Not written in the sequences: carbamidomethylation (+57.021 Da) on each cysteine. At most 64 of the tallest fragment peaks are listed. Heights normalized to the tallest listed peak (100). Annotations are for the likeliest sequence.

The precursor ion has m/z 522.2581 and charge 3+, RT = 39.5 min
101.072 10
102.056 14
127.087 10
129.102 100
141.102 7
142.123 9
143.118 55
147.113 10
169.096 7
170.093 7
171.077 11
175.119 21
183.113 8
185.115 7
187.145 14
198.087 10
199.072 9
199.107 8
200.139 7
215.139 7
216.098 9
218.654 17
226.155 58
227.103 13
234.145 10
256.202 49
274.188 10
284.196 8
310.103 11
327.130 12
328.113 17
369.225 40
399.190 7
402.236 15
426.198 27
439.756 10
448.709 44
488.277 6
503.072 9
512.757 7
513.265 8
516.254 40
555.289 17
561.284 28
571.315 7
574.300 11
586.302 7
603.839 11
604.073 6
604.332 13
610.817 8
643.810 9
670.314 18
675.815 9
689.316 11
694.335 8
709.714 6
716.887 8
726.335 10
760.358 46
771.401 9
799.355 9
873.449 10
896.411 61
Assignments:
| m/z | ion |
|---|---|
| 175.119 | y1 |
| 369.225 | y3 |
| 185.115 | y3++ |
| 555.289 | y5 |
| 670.314 | y6 |
| 799.355 | y7 |
| 896.411 | y8 |
| 448.709 | y8++ |
| 512.757 | y9++ |
| 561.284 | y10++ |
| 610.817 | y11++ |
| 216.098 | b2 |
| 198.087 | b2-H2O |
| 199.072 | b2-NH3 |
| 327.130 | b3-H2O |
| 328.113 | b3-NH3 |
| 426.198 | b4-H2O |
| 101.072 | a1 |
| 516.254 | precursor-H2O+++ |
| 102.056 | E immonium |
Interpretation: QSEVPKPEDGEPPR (99%)
PTMs: none; Chemical formula: C66H105N19O25; Calculated monoisotopic mass: 1563.7529 Da; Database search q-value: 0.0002; From protein: Protein PRRC2C (PRRC2C, Q9Y520); Location: 1379-1392; Organism: Homo sapiens; Precursor neutral mass: 1563.752 Da; Order not shown by the fragments: Q1-S2, G10-E11

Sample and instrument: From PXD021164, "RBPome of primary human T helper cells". organism=Homo sapiens. The sample: material: CD4+ T helper cells (TH0 culture); treatment: UV crosslinking; extract: oligo-dT RNA interactome capture eluate, RNase treated. Enzymatic digestion was performed using trypsin. Mass spectrometer: Q Exactive HF. Fragmentation method: HCD.